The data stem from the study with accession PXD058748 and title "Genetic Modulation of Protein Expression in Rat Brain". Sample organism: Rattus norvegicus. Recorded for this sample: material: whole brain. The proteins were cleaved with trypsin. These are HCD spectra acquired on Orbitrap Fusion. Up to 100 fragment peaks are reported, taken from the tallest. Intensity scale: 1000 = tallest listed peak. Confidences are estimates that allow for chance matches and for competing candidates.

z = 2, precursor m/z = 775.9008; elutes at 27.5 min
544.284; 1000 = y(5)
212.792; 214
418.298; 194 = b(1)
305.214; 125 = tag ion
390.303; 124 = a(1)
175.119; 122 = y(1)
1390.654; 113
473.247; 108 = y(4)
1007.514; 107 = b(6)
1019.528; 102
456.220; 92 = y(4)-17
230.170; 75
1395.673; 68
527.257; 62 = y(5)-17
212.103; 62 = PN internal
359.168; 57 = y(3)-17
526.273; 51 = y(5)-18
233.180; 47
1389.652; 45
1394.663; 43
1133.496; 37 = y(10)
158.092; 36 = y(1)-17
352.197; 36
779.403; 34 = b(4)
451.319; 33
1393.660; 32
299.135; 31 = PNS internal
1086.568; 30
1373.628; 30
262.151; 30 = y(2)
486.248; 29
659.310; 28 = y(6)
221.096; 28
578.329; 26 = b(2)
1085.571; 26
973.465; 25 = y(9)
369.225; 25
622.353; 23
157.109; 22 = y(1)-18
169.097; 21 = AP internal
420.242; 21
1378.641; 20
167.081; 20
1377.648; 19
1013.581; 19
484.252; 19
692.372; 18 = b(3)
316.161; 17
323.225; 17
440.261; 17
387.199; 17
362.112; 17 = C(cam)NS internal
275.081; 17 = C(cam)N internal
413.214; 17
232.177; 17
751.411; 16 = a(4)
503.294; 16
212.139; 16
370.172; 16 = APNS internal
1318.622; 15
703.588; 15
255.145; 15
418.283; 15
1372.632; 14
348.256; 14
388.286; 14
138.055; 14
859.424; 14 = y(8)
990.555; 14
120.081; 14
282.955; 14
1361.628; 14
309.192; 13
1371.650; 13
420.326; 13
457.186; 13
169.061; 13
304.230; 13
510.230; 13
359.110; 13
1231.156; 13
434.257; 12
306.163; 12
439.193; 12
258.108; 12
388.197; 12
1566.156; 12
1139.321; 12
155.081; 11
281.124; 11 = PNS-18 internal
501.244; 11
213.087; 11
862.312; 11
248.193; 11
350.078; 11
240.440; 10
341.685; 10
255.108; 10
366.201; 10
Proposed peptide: (tmtpro)-IC(cam)NSLDAPNSR
Certainty: 99%
Not ruled out: n/a
Formula: C57[13C]7H108N18[15N]2O22S
Calculated mass: 1549.7843 Da
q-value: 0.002
Species: Rattus norvegicus
Neutral mass: 1549.787 Da